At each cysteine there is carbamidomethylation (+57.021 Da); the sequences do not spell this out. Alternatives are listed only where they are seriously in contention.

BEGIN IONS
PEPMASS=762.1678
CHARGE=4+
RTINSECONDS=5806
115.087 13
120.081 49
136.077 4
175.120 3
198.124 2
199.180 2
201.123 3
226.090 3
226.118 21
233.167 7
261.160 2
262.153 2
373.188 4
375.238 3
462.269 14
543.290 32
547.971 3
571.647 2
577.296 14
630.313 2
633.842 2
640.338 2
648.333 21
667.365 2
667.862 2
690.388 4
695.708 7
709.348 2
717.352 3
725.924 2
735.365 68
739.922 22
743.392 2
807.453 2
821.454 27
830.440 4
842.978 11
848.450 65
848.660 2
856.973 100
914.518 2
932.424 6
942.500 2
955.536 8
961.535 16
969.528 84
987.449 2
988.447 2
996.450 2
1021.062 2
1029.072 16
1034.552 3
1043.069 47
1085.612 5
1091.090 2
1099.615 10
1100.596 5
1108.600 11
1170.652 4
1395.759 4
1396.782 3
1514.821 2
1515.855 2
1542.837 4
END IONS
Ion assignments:
120.081 → imm(F)
136.077 → imm(Y)
175.120 → y(1)
198.124 → int. PQ-CO
201.123 → int. LS
226.118 → int. PQ
233.167 → int. FI-CO
261.160 → int. FI
262.153 → y(2)
373.188 → int. PQF
375.238 → y(3)
462.269 → y(4)
543.290 → b(5)
547.971 → b(14)^3
571.647 → b(15)^3
577.296 → y(5)
633.842 → b(11)^2
640.338 → b(6)
648.333 → y(6)
667.365 → y(12)^2
667.862 → y(12)^2 iso1
690.388 → b(12)^2
695.708 → b(18)^3
717.352 → y(7)-H2O
735.365 → y(7)
739.922 → b(13)^2
821.454 → b(14)^2
830.440 → y(8)-H2O
848.450 → y(8)
856.973 → b(15)^2
961.535 → y(9)
969.528 → b(17)^2
1034.552 → b(18)-NH3^2
1043.069 → b(18)^2
1091.090 → b(19)-NH3^2
1099.615 → b(19)^2
1108.600 → y(10)
Suggested sequence: SRIADPVELERIVYAPQFILSADSLSR
Assignment confidence: 99%
Alternative assignments: -
Formula: C136H221N37O42
Theoretical neutral mass: 3044.6295 Da
Share of listed intensity explained: 86%
Bond coverage: 17 of 26
Source protein: Collagen alpha-3(VI) chain isoform X2 (COL6A3, A0A6J0UD58)
Residues whose order the peaks leave open: S1-D5, V7-R11, P16-Q17

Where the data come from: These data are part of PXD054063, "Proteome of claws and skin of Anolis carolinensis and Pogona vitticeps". Species in the dataset: Anolis carolinensis and Pogona vitticeps. Experimental condition: material: back skin. The peptides come from proteins digested with trypsin. Data were collected with HCD fragmentation on Orbitrap Exploris 480.